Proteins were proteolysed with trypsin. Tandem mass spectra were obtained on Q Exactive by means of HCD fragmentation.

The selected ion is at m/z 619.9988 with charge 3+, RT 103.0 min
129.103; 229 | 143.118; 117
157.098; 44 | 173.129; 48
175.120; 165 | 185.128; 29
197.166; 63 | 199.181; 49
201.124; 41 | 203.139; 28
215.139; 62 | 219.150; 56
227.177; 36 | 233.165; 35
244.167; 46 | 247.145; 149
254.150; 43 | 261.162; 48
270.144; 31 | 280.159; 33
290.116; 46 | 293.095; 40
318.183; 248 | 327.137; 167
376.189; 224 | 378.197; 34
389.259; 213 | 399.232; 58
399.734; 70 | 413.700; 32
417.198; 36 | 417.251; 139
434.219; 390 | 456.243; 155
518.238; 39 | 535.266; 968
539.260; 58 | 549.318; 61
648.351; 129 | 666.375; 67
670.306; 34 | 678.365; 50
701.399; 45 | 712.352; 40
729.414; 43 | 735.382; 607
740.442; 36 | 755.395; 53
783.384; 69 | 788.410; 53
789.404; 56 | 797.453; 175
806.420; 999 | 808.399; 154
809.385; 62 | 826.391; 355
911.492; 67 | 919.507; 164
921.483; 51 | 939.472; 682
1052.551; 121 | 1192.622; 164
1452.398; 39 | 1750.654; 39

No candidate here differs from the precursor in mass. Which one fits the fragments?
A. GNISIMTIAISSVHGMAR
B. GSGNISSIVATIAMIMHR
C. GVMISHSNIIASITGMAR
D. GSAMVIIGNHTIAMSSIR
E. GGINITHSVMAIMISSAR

Chosen: C (GVMISHSNIIASITGMAR).

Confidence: high
Fragment assignments: y8 = 806.420, y5 = 535.266, b9 = 939.472, y7 = 735.382, y4 = 434.219, b8 = 826.391, a2 = 129.103, y1 = 175.120, y9 = 919.507, b12-H2O = 1192.622, y6 = 648.351, b10 = 1052.551, int(IT) = 215.139, y8-NH3 = 789.404, y8-H2O = 788.410, int(II-CO) = 199.181, int(IS-CO) = 173.129, int(TGM) = 290.116, b2 = 157.098, int(IS) = 201.124, b7 = 712.352, y5-NH3 = 518.238, int(II) = 227.177, y4-NH3 = 417.198, b8^2 = 413.700, int(IA) = 185.128